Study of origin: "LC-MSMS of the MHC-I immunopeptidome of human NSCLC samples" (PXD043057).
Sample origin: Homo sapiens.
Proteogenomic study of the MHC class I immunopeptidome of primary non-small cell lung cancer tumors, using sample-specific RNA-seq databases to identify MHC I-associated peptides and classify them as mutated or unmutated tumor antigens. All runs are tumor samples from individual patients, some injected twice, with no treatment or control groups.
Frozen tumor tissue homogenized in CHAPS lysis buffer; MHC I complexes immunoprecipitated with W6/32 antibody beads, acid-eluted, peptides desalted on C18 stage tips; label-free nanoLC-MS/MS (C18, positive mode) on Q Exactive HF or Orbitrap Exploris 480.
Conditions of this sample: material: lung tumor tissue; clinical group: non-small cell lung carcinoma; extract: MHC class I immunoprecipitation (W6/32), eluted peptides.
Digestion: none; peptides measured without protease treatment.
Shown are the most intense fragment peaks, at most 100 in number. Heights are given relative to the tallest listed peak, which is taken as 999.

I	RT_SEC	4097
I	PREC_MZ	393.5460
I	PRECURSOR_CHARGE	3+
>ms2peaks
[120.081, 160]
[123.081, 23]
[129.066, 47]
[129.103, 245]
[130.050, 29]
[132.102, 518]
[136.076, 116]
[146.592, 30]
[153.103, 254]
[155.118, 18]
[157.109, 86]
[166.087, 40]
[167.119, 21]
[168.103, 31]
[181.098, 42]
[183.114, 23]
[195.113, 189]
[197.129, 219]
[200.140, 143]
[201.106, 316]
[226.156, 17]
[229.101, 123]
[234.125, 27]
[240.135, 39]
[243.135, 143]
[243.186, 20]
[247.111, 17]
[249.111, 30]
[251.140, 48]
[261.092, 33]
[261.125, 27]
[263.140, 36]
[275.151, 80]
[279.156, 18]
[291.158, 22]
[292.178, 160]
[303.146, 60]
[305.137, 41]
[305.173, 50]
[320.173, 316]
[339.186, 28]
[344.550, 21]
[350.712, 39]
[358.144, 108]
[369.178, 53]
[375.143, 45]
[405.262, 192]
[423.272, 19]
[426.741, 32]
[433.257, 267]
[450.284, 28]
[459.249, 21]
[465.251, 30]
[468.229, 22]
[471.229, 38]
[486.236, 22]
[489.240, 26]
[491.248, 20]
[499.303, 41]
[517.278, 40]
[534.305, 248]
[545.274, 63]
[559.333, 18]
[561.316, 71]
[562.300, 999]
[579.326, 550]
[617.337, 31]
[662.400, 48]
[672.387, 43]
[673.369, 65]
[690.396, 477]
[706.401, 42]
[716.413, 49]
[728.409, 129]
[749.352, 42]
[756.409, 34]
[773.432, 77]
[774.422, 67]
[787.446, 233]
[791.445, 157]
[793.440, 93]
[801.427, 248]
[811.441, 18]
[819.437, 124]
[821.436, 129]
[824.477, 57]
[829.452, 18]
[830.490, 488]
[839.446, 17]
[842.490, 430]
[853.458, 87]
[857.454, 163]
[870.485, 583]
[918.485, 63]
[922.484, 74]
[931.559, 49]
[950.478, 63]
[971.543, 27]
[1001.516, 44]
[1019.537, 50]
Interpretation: RYLEKPMEI
Probability correct: 0.99
PTMs: none | Theoretical neutral mass: 1177.6165 Da | Precursor error: -0.3 ppm | Share of listed intensity explained: 38% | Bond coverage: 7 of 8 | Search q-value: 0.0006 | Protein match: Signal transducer and activator of transcription 3 (STAT3, P40763) | Location: 93-101 | Observed mass: 1177.616 Da | Residues the ladder does not order: R1-Y2
Interpreted peaks: b4 = 562.300, y1 = 132.102, b5 = 690.396, b2 = 320.173, b3 = 433.257, a4 = 534.305, b6 = 787.446, a3 = 405.262, a2 = 292.178, y2-H2O = 243.135, immonium Y = 136.076, PME internal = 358.144, b5-NH3 = 673.369, b4-NH3 = 545.274, b7 = 918.485, b2-NH3 = 303.146, a5 = 662.400, b5-H2O = 672.387, y4-H2O = 471.229, y5 = 617.337, y4 = 489.240